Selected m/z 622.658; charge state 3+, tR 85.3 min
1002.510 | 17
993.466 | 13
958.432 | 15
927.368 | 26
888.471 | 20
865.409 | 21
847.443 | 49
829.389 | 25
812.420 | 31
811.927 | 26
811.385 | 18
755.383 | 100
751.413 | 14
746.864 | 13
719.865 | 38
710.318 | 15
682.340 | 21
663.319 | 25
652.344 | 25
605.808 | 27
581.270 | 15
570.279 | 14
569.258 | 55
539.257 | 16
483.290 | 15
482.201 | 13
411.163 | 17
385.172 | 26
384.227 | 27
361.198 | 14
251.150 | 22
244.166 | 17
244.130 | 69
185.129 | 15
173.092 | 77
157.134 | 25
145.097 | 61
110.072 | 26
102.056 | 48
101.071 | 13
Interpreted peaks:
539.257	y4
652.344	y5
751.413	y6
888.471	y7
1002.510	y8
605.808	y10++
663.319	y11++
719.865	y12++
755.383	y13++
811.927	y14++
847.443	y15++
173.092	b2
244.130	b3
746.864	y13-NH3++
145.097	a2
157.134	int(AI-CO)
185.129	int(AI)
110.072	immonium H
Putative IDs:
1. TAAIALDAHNHVLYSNR (very strong, 99%)
Modifications: none | Elemental formula: C81H128N26O25 | Theoretical neutral mass: 1864.9544 Da | Explained intensity: 57% | Cleavages seen: 11 of 16 | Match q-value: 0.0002 | Organism: Gallus gallus | Specificity: one end was not made by the enzyme

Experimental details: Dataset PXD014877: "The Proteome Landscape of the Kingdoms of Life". Experimental condition: organism: Gallus gallus; fraction: high-pH fraction 7. Digestion: trypsin. The instrument was Q Exactive, and the fragmentation method was HCD.